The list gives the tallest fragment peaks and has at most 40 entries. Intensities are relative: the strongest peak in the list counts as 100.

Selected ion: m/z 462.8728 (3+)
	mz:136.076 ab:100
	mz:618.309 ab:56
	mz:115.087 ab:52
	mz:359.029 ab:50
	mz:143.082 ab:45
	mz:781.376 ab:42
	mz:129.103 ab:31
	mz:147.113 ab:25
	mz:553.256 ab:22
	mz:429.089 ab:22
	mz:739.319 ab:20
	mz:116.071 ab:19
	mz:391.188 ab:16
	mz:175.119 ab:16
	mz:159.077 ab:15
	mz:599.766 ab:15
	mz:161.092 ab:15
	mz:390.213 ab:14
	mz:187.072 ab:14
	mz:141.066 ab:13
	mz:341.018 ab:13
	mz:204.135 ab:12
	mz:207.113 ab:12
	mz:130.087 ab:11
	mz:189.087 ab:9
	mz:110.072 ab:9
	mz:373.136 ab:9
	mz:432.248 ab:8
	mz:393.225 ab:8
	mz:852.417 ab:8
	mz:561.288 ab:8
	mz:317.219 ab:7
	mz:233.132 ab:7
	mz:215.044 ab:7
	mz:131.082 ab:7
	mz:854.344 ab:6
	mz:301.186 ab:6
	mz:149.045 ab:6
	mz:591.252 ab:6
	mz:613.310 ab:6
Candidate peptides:
1. STGDNNHGVDWGK (fairly high, 90%)
Molecular formula: C57H83N19O22
Theoretical neutral mass: 1385.5960 Da
Precursor error: +0.4 ppm
Matched intensity: 21%
Bonds covered: 4 of 12
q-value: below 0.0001
Protein: 6,7-dimethyl-8-ribityllumazine synthase (Esi_0036_0086, D8LLC7)
Residues: 189-201
Organism: Ectocarpus siliculosus
Observed mass: 1385.597 Da
Order not fixed by the main ion series: S1-T2, G3-D10
Marked peaks:
	mz:136.076 ab:100 "unknown"
	mz:618.309 ab:56 "unknown"
	mz:115.087 ab:52 "unknown"
	mz:359.029 ab:50 "unknown"
	mz:143.082 ab:45 "unknown"
	mz:781.376 ab:42 "unknown"
	mz:129.103 ab:31 "y1-H2O"
	mz:147.113 ab:25 "y1"
	mz:553.256 ab:22 "unknown"
	mz:429.089 ab:22 "unknown"
	mz:739.319 ab:20 "unknown"
	mz:116.071 ab:19 "unknown"
	mz:391.188 ab:16 "y7-NH3++"
	mz:175.119 ab:16 "unknown"
	mz:159.077 ab:15 "unknown"
	mz:599.766 ab:15 "y11++"
	mz:161.092 ab:15 "a2"
	mz:390.213 ab:14 "y3"
	mz:187.072 ab:14 "unknown"
	mz:141.066 ab:13 "unknown"
	mz:341.018 ab:13 "unknown"
	mz:204.135 ab:12 "y2"
	mz:207.113 ab:12 "unknown"
	mz:130.087 ab:11 "y1-NH3"
	mz:189.087 ab:9 "b2"
	mz:110.072 ab:9 "imm H"
	mz:373.136 ab:9 "unknown"
	mz:432.248 ab:8 "unknown"
	mz:393.225 ab:8 "unknown"
	mz:852.417 ab:8 "unknown"
	mz:561.288 ab:8 "unknown"
	mz:317.219 ab:7 "unknown"
	mz:233.132 ab:7 "unknown"
	mz:215.044 ab:7 "unknown"
	mz:131.082 ab:7 "unknown"
	mz:854.344 ab:6 "unknown"
	mz:301.186 ab:6 "unknown"
	mz:149.045 ab:6 "unknown"
	mz:591.252 ab:6 "y11-NH3++"
	mz:613.310 ab:6 "unknown"

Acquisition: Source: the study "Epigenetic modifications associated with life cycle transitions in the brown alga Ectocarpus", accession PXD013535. Sample source (organism): Ectocarpus siliculosus. Conditions of this sample: strain: Ec32; material: histones from isolated nuclei; extract: acid-extracted histones, SDS-PAGE gel band, protease digest. Digest: trypsin. Instrument: Q Exactive HF-X; fragmentation: HCD.